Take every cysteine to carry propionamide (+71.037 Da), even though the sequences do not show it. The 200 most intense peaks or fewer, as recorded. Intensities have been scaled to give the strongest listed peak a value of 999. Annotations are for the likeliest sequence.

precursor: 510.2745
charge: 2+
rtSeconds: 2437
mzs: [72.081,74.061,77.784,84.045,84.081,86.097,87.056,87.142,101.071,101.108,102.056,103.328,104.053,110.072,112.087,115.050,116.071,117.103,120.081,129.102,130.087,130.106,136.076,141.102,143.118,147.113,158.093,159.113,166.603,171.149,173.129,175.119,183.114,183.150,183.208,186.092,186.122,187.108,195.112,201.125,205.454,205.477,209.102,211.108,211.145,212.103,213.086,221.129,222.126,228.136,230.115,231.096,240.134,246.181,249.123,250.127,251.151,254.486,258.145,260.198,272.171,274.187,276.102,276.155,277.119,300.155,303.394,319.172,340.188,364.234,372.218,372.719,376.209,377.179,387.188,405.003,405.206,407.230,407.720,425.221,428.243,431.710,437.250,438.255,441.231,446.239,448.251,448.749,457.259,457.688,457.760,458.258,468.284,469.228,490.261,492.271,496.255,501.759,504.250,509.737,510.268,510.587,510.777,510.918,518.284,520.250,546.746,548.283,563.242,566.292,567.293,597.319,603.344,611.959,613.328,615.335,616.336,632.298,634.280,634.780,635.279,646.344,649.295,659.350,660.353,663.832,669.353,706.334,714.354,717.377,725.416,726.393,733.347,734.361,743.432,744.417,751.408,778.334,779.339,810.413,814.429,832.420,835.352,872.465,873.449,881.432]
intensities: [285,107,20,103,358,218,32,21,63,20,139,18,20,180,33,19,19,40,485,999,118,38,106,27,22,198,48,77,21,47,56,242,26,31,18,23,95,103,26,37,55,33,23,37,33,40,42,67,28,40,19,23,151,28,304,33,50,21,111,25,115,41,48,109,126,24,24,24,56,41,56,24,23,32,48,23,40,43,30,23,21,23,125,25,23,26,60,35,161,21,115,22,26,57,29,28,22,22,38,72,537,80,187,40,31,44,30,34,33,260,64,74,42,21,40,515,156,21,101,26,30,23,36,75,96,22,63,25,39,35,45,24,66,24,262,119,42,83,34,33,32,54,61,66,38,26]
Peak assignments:
84.045 immonium E-H2O
84.081 immonium K-NH3
86.097 immonium L/I
101.108 immonium K
102.056 immonium E
120.081 immonium F
129.102 y_1-H2O
130.087 y_1-NH3
130.106 y_1-H2O M+1
147.113 y_1
249.123 a_2
250.127 a_2 M+1
258.145 y_2-H2O
276.155 y_2
277.119 b_2
340.188 internal PLE
372.218 y_6 2+
372.719 y_6 2+ M+1
387.188 y_3-H2O
468.284 internal EKPL
469.228 internal PLEE
501.759 prec-NH3 2+
518.284 y_4
597.319 y_5-H2O
615.335 y_5
616.336 y_5 M+1
725.416 y_6-H2O
726.393 b_6-H2O
743.432 y_6
872.465 y_7
873.449 b_7
Best hit: FEKPLEEK, very high, 99%
Modified residues: none | Theoretical neutral mass: 1018.5335 Da | Bond coverage: 6 of 7 | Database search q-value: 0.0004 | From protein: SERPINE1 mRNA-binding protein 1 (SERBP1, Q8NC51)

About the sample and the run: Sample: Homo sapiens. Recorded for this sample: material: anti-Flag immunoprecipitate from whole-cell lysate; extract: Flag affinity pull-down, SDS-PAGE gel bands. Cleavage enzyme: trypsin. Fragmentation by HCD; spectra measured on Q Exactive HF.